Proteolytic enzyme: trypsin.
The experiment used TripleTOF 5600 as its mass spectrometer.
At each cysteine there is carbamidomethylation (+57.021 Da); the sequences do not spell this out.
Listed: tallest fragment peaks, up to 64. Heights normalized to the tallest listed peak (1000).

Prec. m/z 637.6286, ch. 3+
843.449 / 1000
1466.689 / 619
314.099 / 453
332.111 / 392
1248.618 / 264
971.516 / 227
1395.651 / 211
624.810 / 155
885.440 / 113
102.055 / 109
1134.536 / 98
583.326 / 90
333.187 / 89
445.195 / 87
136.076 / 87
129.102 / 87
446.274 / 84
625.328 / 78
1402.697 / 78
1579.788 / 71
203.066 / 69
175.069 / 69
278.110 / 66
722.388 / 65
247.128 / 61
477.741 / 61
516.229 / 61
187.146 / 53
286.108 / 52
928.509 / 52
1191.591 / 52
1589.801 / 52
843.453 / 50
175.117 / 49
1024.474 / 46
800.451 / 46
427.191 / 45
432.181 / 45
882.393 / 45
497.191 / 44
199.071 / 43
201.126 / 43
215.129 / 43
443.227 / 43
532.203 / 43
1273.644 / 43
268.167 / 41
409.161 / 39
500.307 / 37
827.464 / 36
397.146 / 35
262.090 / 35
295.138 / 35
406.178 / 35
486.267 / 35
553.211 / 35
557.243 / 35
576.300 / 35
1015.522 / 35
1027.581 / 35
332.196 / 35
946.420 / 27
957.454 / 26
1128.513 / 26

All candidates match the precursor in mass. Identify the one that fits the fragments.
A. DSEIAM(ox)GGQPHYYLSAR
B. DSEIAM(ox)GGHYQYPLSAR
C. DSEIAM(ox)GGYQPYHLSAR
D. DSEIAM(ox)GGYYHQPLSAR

DSEIAM(ox)GGYQPYHLSAR, option C. Totals of matched b and y ions: 13 for A, 13 for B, 16 for C and 14 for D.

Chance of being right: 0.99
Peak annotations: 102.06 = immonium E | 136.08 = immonium Y | 175.07 = a2 | 175.12 = y1 | 203.07 = b2 | 215.13 = y4-NH3 2+ | 314.10 = b3-H2O | 332.11 = b3 | 333.19 = y3 | 445.20 = b4 | 446.27 = y4 | 477.74 = y8-NH3 2+ | 516.23 = b5 | 583.33 = y5 | 624.81 = y11 2+ | 843.45 = y7 | 971.52 = y8 | 1191.59 = y10 | 1248.62 = y11 | 1395.65 = y12 | 1402.70 = y13-CH4SO | 1466.69 = y13 | 1579.79 = y14